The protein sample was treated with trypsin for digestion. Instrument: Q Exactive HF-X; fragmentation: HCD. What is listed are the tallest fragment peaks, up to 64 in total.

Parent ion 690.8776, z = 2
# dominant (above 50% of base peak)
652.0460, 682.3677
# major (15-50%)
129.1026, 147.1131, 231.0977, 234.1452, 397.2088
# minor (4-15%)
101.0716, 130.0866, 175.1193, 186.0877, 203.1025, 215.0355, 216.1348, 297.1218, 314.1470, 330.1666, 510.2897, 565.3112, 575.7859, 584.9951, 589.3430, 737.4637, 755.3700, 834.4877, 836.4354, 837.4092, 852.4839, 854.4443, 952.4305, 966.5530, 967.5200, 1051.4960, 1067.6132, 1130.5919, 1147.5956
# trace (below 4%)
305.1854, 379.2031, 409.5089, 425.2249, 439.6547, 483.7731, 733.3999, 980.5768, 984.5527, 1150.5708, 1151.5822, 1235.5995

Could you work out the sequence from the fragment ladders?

Given a precursor m/z of 690.8776 and a charge of 2+, the neutral mass equals 1379.741 Da.

y series from the C-terminal end, starting value H2O + H+ (19.018):
y1 147.1131: +128.0953 = K
y2 234.1452: +87.0321 = S
y3 397.2088: +163.0636 = Y
y4 510.2897: +113.0809 = L/I
y6 737.4637: +227.1740 = a mass that would fit K + V
y7 852.4839: +115.0202 = D
y8 980.5768: +128.0929 = K
y9 1067.6132: +87.0364 = S
MH+ exceeds the last y ion by 313.13, corresponding to residues left unassigned

b series, reading in from the N-terminus, initial value a proton (1.007):
b2 186.0877: +185.0804 = a mass that would fit A + N, or G + Q
b3 314.1470: +128.0593 = Q
b ion 984.5527: +670.4057 = residues left unassigned
Subtracting water and the last b ion from MH+: 378.18 = residues left unassigned

So far the sequence reads [185.0804 Da]QSKD[227.1740 Da]LYSK, with masses in place of the unread parts. Mass does not tell L from I, so L stands for either.

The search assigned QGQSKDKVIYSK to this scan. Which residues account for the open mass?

- QG: calculated 185.080, observed 185.0804
- KV: calculated 227.163, observed 227.1740
Total: 1379.741 Da calculated, 1379.741 Da from the precursor.

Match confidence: 0.99
Peaks accounted for: 101.0716 is a(1), 129.1026 is y(1)-H2O, 130.0866 is y(1)-NH3, 147.1131 is y(1), 186.0877 is b(2), 216.1348 is y(2)-H2O, 234.1452 is y(2), 297.1218 is b(3)-NH3, 314.1470 is b(3), 379.2031 is y(3)-H2O, 397.2088 is y(3), 483.7731 is b(9)-H2O²⁺, 510.2897 is y(4), 565.3112 is b(10)-H2O²⁺, 682.3677 is prec-NH3²⁺, 737.4637 is y(6), 755.3700 is b(7)-NH3, 852.4839 is y(7), 854.4443 is b(8)-NH3, 967.5200 is b(9)-NH3, 980.5768 is y(8), 984.5527 is b(9), 1067.6132 is y(9), 1130.5919 is b(10)-NH3